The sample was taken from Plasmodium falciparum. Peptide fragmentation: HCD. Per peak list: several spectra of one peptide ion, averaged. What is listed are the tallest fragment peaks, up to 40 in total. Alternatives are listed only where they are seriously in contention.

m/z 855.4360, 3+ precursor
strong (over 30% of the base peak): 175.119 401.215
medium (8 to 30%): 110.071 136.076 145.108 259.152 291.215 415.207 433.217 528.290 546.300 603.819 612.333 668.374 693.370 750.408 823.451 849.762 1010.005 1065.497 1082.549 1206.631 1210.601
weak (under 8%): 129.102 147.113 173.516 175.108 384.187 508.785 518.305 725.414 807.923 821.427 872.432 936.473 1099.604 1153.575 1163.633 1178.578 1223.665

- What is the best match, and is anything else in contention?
    [iTRAQ4plex]-NSSIFQEDLYPPIIMRDPER, 0.99

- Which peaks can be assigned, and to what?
  136.076 [immonium Y]; 145.108 [whole tag]; 175.119 [y1]; 259.152 [b1]; 384.187 [y3-NH3]; 401.215 [y3]; 415.207 [b3-H2O]; 433.217 [b3]; 518.305 [a4]; 528.290 [b4-H2O]; 546.300 [b4]; 603.819 [y10-NH3++]; 612.333 [y10++]; 693.370 [b5]; 750.408 [y12++]; 807.923 [y13++]; 821.427 [b6]; 849.762 [parent-NH3+++]; 872.432 [y14++]; 936.473 [y15++]; 1010.005 [y16++]; 1065.497 [b8]; 1082.549 [b17++]; 1153.575 [y19++]; 1178.578 [b9]; 1206.631 [y10-NH3]; 1223.665 [y10]

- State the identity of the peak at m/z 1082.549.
  At m/z 1082.549: b17++, corresponding to the first 17 residues (NSSIFQEDLYPPIIMRD), charge 2+.

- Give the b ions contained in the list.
  b1, b3, b4, b5, b6, b8, b9 and b17.

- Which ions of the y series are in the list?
  y1, y3, y10, y12, y13, y14, y15, y16 and y19.